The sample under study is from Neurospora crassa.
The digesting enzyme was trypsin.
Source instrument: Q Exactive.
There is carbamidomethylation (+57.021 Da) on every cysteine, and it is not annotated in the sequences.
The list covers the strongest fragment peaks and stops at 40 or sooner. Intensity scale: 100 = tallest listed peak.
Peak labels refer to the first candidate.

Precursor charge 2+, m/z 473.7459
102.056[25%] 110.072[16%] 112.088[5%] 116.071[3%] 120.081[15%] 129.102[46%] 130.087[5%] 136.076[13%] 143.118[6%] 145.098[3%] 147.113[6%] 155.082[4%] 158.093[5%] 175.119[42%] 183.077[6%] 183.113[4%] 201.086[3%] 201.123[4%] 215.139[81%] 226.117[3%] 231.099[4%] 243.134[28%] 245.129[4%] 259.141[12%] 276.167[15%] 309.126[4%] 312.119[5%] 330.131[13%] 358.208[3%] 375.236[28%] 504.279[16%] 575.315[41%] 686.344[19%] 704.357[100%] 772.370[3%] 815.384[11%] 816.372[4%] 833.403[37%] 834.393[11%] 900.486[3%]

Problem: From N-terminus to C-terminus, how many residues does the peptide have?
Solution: The peptide has 8 residues.

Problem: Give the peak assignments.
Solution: 102.056 is imm E; 112.088 is imm R-NH3; 158.093 is y1-NH3; 175.119 is y1; 183.077 is internal EA-H2O; 183.113 is internal VT-H2O; 201.086 is internal EA; 201.123 is internal VT; 215.139 is a2; 243.134 is b2; 259.141 is y2-NH3; 276.167 is y2; 312.119 is internal EEA-H2O; 330.131 is internal EEA; 358.208 is y3-NH3; 375.236 is y3; 504.279 is y4; 575.315 is y5; 686.344 is y6-H2O; 704.357 is y6; 772.370 is b7; 815.384 is y7-H2O; 816.372 is y7-NH3; 833.403 is y7

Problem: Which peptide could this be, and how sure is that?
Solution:
* LEEAEVTR (prob. 99%)

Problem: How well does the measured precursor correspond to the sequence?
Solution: Expected m/z 473.7456; deviation +0.6 ppm.

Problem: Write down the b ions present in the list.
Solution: b2 and b7.

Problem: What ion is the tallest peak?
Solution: m/z 704.357: y6, the last 6 residues (EAEVTR), charge 1+.

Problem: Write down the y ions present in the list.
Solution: y1, y2, y3, y4, y5, y6 and y7.